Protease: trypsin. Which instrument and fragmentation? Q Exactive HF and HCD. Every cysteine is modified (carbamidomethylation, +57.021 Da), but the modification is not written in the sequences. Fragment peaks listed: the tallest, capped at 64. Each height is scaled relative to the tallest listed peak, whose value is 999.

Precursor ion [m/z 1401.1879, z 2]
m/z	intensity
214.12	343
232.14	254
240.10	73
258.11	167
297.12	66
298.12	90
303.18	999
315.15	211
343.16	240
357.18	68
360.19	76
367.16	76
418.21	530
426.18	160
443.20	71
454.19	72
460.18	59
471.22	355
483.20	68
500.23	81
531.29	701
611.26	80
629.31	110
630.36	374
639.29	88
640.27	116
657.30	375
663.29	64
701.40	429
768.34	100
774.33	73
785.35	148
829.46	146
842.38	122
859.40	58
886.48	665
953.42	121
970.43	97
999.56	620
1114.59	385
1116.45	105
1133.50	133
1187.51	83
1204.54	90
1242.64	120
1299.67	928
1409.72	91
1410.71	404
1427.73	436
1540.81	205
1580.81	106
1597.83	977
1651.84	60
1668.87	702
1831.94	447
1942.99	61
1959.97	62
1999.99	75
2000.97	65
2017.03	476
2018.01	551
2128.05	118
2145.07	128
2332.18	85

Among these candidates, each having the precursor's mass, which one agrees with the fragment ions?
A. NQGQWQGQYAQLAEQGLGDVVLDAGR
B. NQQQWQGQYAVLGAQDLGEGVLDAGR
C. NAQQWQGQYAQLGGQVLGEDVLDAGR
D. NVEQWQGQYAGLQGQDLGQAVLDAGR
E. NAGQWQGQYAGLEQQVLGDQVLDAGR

D, namely NVEQWQGQYAGLQGQDLGQAVLDAGR. b and y ions matched to peaks: 5 for A, 5 for B, 5 for C, 26 for D and 5 for E.

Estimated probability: 99%
Explained peaks: 303.18 = y3, 1597.83 = y16, 1299.67 = y13, 1668.87 = y17, 531.29 = y5, 886.48 = y9, 999.56 = y10, 418.21 = y4, 1831.94 = y18, 1427.73 = y14, 701.40 = y7, 1410.71 = y14-NH3, 1114.59 = y11, 657.30 = b5, 630.36 = y6, 471.22 = b4, 214.12 = b2, 232.14 = y2, 343.16 = b3, 315.15 = int QW, 1540.81 = y15, 258.11 = int EQ, 785.35 = b6, 829.46 = y8, 1133.50 = b9, 2145.07 = y21, 842.38 = b7, 953.42 = b8-NH3, 1242.64 = y12, 2128.05 = y21-NH3, 640.27 = b5-NH3, 629.31 = a5, 1580.81 = y16-NH3, 768.34 = b6-NH3, 1409.72 = y14-H2O, 1204.54 = b10, 639.29 = b5-H2O, 1187.51 = b10-NH3, 500.23 = int QWQG, 1999.99 = y20-NH3, 240.10 = int EQ-H2O, 454.19 = b4-NH3, 443.20 = int QWQ, 357.18 = int VEQ, 1651.84 = y17-NH3